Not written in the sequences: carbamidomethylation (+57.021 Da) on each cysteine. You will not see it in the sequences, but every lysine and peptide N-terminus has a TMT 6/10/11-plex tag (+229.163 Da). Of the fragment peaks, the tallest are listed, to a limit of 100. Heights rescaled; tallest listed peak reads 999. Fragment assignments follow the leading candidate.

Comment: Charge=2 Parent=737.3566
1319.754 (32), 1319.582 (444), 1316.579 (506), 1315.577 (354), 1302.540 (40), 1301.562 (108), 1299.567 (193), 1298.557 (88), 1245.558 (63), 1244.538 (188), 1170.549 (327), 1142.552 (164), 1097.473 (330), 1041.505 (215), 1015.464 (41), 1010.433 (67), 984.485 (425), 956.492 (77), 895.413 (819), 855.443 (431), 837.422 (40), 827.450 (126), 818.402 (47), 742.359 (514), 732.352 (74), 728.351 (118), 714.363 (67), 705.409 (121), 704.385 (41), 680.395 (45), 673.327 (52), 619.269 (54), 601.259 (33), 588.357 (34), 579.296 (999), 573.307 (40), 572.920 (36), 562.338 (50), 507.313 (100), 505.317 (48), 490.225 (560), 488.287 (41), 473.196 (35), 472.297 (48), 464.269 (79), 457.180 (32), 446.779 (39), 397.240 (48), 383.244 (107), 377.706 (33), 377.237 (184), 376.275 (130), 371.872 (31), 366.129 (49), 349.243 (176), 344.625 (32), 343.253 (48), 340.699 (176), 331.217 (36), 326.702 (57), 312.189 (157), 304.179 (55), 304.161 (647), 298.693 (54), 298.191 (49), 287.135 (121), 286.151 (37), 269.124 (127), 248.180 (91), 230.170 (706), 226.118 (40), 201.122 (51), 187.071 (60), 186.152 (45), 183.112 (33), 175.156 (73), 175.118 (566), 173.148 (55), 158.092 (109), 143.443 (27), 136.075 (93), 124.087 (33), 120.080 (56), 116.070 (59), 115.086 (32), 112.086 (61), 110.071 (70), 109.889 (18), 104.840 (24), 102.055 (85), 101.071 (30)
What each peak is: 175.118 -> y1 +R, 304.161 -> y2 +E, 490.225 -> y4 +GE, 619.269 -> y5 +E, 732.352 -> y6 +L, 895.413 -> y7 +Y, 1010.433 -> y8 +D, 1097.473 -> y9 +S, 377.237 -> b1 +F, 464.269 -> b2 +S, 579.296 -> b3 +D, 742.359 -> b4 +Y, 855.443 -> b5 +L, 984.485 -> b6 +E, 1041.505 -> b7 +G, 1170.549 -> b8 +E, 158.092 -> y1-NH3, 286.151 -> y2-H2O, 287.135 -> y2-NH3, 473.196 -> y4-NH3, 601.259 -> y5-H2O, 349.243 -> a1, 714.363 -> a4, 827.450 -> a5, 956.492 -> a6, 1142.552 -> a8, 728.351 -> parent-H2O^2, 187.071 -> internal EG, 366.129 -> internal SDY, 102.055 -> Imm-E, 112.086 -> Imm-R-NH3, 120.080 -> Imm-F, 136.075 -> Imm-Y, 230.170 -> intact tag
ID: FSDYLEGEER
Certainty: secure, 99%
Formula: C62[13C]4H97N14[15N]O23 | Calculated mass: 1472.6986 Da | Mass error: +0.0 ppm | Explained intensity: 64% | Bond coverage: 9 of 9 | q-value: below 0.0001 | Source protein: EGF-like domain-containing protein (LRP2, A0ABI8A380) | Residues: 4072-4081 | Order not shown by the fragments: none

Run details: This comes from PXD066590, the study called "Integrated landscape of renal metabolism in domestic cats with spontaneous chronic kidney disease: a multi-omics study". Sample source (organism): Felis catus. Recorded for this sample: material: kidney cortex. For digestion, trypsin was used. Spectra from Orbitrap Fusion Lumos.